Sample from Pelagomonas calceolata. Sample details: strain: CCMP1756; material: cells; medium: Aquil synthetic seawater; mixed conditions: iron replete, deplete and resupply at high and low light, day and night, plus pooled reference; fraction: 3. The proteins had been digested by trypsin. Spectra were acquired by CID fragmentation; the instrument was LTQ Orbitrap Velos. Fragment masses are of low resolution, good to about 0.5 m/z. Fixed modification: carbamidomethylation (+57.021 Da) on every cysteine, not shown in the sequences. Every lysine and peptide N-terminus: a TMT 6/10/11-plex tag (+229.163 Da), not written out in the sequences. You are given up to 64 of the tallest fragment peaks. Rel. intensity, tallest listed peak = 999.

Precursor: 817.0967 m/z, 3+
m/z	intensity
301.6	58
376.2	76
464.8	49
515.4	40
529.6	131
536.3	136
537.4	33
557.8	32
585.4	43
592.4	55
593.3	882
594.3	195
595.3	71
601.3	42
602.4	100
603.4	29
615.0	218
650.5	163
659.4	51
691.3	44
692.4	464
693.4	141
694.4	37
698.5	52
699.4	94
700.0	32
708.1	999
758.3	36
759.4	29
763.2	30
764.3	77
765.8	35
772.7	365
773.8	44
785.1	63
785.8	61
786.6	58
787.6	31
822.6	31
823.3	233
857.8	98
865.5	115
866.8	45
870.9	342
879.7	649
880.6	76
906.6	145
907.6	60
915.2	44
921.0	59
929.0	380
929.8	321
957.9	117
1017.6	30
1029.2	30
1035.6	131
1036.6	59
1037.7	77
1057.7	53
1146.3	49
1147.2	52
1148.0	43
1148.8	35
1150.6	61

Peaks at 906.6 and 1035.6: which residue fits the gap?
The residue matching the gap of 129.0 is glutamate (E), residue mass 129.0.

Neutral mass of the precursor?
Mass (neutral) 2448.268 Da, computed as (m/z − 1.00728) × 3.

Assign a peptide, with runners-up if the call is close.
TRDIVNEGNADETLVGCK
How sure: 0.99
Competing matches: n/a

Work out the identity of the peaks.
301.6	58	unassigned
376.2	76	y1
464.8	49	b6^2+
515.4	40	unassigned
529.6	131	b7^2+
536.3	136	y2
537.4	33	y2 isotope
557.8	32	b8^2+
585.4	43	b3-NH3
592.4	55	unassigned
593.3	882	y3
594.3	195	y3 isotope
595.3	71	unassigned
601.3	42	unassigned
602.4	100	b3
603.4	29	b3 isotope
615.0	218	b9^2+
650.5	163	b10^2+
659.4	51	unassigned
691.3	44	unassigned
692.4	464	y4
693.4	141	y4 isotope
694.4	37	unassigned
698.5	52	unassigned
699.4	94	b11-NH3^2+ or b11-H2O^2+
700.0	32	unassigned
708.1	999	b11^2+
758.3	36	unassigned
759.4	29	unassigned
763.2	30	unassigned
764.3	77	unassigned
765.8	35	unassigned
772.7	365	b12^2+
773.8	44	unassigned
785.1	63	unassigned
785.8	61	unassigned
786.6	58	unassigned
787.6	31	unassigned
822.6	31	unassigned
823.3	233	b13^2+
857.8	98	unassigned
865.5	115	unassigned
866.8	45	unassigned
870.9	342	unassigned
879.7	649	b14^2+
880.6	76	unassigned
906.6	145	y6
907.6	60	y6 isotope
915.2	44	unassigned
921.0	59	unassigned
929.0	380	b15^2+
929.8	321	unassigned
957.9	117	b16^2+
1017.6	30	y7-H2O
1029.2	30	unassigned
1035.6	131	y7
1036.6	59	y7 isotope
1037.7	77	b17^2+
1057.7	53	b7
1146.3	49	unassigned
1147.2	52	unassigned
1148.0	43	unassigned
1148.8	35	unassigned
1150.6	61	y8

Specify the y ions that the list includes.
y1, y2, y3, y4, y6, y7 and y8.